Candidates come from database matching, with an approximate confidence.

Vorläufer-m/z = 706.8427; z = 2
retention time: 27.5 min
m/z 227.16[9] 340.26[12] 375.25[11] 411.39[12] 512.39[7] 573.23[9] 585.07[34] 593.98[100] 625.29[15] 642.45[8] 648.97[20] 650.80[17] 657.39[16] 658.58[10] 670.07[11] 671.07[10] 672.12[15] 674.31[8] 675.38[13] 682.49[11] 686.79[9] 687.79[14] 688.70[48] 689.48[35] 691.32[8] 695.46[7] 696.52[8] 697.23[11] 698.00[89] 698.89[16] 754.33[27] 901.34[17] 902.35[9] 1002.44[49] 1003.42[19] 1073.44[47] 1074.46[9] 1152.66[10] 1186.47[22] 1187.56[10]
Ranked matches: {"LLLATM(ox)ESM(diox)NGGK": "90%"}
Elemental formula: C57H101N15O22S2
Error: +1.5 ppm
Bonds covered: 8 of 12
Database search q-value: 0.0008
Taxon: Homo sapiens
Measured neutral mass: 1411.671 Da
Order not shown by the fragments: S8-M9, G11-K13
What each peak is: y4 = 375.25 | y6 = 625.29 | y7 = 754.33 | y8 = 901.34 | y9 = 1002.44 | y10 = 1073.44 | y11 = 1186.47 | y11^2 = 593.98 | b2 = 227.16 | b3 = 340.26 | b4 = 411.39 | b5 = 512.39 | b10 = 1152.66 | precursor-H2O^2 = 698.00 | y8 isotope = 902.35 | y9 isotope = 1003.42 | y10 isotope = 1074.46 | y11 isotope = 1187.56

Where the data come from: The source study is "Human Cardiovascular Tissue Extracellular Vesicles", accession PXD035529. Recorded for this sample: organism: Homo sapiens; material: carotid artery tissue extracellular vesicles. Digestion enzyme: trypsin. Acquisition details: instrument Orbitrap Fusion Lumos, fragmentation CID. Fragment tolerance: 0.5 m/z.